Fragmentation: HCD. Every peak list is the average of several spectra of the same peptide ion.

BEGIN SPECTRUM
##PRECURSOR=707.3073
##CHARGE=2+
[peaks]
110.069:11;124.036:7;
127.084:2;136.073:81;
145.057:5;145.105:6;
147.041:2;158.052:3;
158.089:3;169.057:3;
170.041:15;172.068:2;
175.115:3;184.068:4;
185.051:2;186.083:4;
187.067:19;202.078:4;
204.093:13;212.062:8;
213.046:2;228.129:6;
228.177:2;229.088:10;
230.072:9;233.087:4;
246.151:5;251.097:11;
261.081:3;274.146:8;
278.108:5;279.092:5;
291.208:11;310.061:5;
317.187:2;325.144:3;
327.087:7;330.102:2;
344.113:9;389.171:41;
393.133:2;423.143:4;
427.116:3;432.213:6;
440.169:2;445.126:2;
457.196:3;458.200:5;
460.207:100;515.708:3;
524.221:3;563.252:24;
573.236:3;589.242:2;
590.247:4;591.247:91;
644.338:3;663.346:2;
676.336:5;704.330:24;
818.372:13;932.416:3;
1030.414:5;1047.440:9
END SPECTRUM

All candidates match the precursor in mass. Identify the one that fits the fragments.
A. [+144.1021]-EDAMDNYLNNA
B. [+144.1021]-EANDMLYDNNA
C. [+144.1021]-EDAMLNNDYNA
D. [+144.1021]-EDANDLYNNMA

Chosen: C ([+144.1021]-EDAMLNNDYNA).

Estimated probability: 99%
Peak labels:
immonium Y 136.073
tag ion 145.105
y2-H2O 186.083
y2-NH3 187.067
int. ND-CO 202.078
y2 204.093
int. LN 228.129
int. NN 229.088
int. ND 230.072
a1 246.151
int. DY-CO 251.097
b1 274.146
int. YN 278.108
int. DY 279.092
int. NND 344.113
b2 389.171
int. NDY 393.133
a3 432.213
int. LNND 457.196
b3 460.207
a4 563.252
b4-H2O 573.236
b4 591.247
a5 676.336
b5 704.330
b6 818.372
b7 932.416
b8-NH3 1030.414
b8 1047.440